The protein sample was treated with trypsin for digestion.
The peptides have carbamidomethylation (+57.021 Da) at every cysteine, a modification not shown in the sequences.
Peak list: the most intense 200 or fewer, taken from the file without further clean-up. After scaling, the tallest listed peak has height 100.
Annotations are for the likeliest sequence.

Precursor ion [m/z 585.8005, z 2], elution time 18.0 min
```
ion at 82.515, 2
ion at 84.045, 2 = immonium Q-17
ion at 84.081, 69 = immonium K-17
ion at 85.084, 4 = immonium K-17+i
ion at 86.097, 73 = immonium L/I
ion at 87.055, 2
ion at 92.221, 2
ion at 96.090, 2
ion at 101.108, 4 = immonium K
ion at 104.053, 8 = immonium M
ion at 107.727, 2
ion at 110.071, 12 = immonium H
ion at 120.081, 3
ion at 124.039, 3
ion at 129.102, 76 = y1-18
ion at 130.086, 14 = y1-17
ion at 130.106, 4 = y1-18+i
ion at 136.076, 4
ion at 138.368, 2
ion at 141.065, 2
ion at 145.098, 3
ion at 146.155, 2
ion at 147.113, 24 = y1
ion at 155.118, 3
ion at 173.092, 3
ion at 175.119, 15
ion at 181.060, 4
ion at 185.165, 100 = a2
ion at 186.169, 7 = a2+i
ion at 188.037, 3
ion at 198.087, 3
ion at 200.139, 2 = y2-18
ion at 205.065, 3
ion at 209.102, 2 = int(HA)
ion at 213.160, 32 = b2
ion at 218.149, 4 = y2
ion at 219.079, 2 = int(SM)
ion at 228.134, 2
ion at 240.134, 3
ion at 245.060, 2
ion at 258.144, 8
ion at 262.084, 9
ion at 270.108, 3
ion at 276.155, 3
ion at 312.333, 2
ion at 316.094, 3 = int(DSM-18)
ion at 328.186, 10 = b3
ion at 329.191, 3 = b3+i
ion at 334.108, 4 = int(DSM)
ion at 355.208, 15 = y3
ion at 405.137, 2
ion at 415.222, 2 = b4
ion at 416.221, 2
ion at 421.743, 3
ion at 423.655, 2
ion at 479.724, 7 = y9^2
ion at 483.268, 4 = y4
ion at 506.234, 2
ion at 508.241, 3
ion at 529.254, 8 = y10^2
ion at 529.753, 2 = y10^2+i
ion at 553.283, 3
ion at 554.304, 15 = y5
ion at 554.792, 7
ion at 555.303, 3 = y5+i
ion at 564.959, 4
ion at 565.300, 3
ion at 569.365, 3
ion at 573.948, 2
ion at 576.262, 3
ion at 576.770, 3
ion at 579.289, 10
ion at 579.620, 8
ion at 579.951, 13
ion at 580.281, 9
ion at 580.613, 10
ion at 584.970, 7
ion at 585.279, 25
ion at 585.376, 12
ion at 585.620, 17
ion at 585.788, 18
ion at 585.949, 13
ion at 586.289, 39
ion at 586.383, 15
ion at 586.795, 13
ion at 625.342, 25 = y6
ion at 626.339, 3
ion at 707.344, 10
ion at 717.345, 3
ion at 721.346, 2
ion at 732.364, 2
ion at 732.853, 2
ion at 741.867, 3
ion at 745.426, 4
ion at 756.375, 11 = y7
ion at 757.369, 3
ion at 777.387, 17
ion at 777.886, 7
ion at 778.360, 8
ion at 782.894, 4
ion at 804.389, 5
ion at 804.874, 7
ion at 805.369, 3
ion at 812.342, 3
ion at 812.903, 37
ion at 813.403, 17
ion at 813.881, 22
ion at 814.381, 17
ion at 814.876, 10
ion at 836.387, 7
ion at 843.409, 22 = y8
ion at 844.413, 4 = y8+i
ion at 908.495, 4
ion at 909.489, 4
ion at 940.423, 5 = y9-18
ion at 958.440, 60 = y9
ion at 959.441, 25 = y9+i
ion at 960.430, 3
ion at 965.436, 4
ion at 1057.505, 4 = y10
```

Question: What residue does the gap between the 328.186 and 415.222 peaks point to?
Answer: Peak-to-peak difference 87.036; matches serine (S), residue mass 87.032.

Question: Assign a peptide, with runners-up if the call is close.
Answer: IVDSMAAQHAK 0.99

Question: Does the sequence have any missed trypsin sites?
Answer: None.